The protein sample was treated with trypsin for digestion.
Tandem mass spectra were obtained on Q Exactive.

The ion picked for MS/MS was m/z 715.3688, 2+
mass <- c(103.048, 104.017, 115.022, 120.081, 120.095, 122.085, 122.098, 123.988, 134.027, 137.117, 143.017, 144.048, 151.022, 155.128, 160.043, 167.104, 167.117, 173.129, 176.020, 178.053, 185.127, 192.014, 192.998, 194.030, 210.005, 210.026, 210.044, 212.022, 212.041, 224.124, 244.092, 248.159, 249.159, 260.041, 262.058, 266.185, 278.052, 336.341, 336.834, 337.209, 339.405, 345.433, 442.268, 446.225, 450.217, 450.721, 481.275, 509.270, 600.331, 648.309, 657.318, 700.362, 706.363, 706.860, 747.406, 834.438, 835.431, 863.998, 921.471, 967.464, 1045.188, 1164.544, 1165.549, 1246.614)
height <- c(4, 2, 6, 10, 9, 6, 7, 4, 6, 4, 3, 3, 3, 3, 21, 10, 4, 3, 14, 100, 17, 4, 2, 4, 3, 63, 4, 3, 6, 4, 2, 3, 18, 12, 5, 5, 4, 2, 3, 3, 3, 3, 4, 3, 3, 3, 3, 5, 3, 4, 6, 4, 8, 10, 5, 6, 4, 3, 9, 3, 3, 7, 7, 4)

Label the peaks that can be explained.
120.081 is imm F; 167.117 is y1-H2O; 185.127 is y1; 249.159 is b2-NH3; 266.185 is b2; 442.268 is y4; 450.217 is b8-H2O^2; 450.721 is b8-H2O^2 M+1; 481.275 is a4; 509.270 is b4; 600.331 is y6; 657.318 is y12-NH3^2; 706.363 is prec-H2O^2; 706.860 is prec-NH3^2; 747.406 is y7; 834.438 is y8; 921.471 is y9; 1164.544 is y11; 1165.549 is y11 M+1

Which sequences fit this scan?
1. VR[Label:13C(6)15N(4)]NESSFSASLGR[Label:13C(6)15N(4)] (very strong, 99%)